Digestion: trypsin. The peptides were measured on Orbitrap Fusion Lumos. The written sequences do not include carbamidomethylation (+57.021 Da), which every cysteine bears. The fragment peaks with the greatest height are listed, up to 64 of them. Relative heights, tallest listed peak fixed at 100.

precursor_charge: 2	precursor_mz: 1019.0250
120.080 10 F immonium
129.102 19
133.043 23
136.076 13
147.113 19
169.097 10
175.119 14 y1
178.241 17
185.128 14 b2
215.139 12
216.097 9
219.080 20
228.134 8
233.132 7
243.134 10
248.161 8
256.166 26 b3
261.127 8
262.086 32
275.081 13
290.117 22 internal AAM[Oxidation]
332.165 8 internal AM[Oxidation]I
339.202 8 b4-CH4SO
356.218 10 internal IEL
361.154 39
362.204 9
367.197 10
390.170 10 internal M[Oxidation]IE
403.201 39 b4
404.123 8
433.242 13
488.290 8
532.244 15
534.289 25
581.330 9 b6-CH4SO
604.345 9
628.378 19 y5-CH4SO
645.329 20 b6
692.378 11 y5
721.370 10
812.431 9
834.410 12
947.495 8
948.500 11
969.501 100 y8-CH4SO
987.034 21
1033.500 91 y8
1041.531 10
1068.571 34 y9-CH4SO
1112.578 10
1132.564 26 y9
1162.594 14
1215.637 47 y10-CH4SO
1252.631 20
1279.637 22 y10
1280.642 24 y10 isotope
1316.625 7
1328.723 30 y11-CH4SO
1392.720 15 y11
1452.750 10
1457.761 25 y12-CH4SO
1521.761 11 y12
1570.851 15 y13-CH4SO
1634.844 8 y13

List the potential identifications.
{"IAAM[Oxidation]IELFVPEDELM[Oxidation]KR": "almost certain, 99%"}
Probable second peptide in the scan: ELCNENIDVINWTANTK/2 at m/z 1017.48, with y1 147.11, b2 243.13, y2 248.16, y3 362.20, y4 433.24, y5 534.29, y7 834.41, y8 947.50